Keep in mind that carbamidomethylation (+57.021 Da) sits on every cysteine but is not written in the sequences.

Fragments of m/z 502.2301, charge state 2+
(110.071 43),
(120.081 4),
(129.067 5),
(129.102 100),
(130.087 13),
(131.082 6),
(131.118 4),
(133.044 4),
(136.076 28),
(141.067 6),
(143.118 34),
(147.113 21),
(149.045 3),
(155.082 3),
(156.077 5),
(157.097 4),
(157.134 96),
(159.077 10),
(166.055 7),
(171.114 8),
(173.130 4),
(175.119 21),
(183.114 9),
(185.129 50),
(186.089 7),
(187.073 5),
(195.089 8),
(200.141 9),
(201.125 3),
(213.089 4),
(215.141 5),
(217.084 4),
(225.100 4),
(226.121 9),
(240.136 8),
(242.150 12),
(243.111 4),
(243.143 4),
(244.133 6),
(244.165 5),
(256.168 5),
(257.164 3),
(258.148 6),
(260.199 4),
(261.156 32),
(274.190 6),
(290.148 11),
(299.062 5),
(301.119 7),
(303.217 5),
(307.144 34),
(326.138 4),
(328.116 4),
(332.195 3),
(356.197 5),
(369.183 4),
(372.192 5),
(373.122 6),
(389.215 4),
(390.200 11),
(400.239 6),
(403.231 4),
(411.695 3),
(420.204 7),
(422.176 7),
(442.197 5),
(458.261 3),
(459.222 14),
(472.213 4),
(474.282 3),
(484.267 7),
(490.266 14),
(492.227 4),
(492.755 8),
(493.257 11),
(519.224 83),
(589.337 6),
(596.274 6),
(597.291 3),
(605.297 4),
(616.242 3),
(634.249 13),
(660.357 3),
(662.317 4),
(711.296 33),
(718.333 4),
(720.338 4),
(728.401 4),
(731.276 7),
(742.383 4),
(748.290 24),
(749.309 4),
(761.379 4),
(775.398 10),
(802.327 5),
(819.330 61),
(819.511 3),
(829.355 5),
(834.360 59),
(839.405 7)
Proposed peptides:
* ALANDPDCK [99%]
Modified residues: only the fixed ones
Elemental formula: C40H66N12O16S
Precursor mass error: +1.6 ppm
Backbone bonds with an ion: 7 of 8
Organism: Danio rerio
Observed mass: 1002.446 Da
Assigned peaks: 129.102 = y1-H2O, 130.087 = y1-NH3, 133.044 = immonium C(cam), 147.113 = y1, 157.134 = a2, 185.129 = b2, 256.168 = b3, 307.144 = y2, 328.116 = int. DPD, 422.176 = y3, 519.224 = y4, 616.242 = y5-H2O, 634.249 = y5, 731.276 = y6-NH3, 748.290 = y6, 819.330 = y7

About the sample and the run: This one is from Danio rerio. Experimental condition: material: gut; genotype: wild type. Peptides were generated by digestion with trypsin. Tandem mass spectra were obtained on Orbitrap Exploris 480 by means of HCD fragmentation.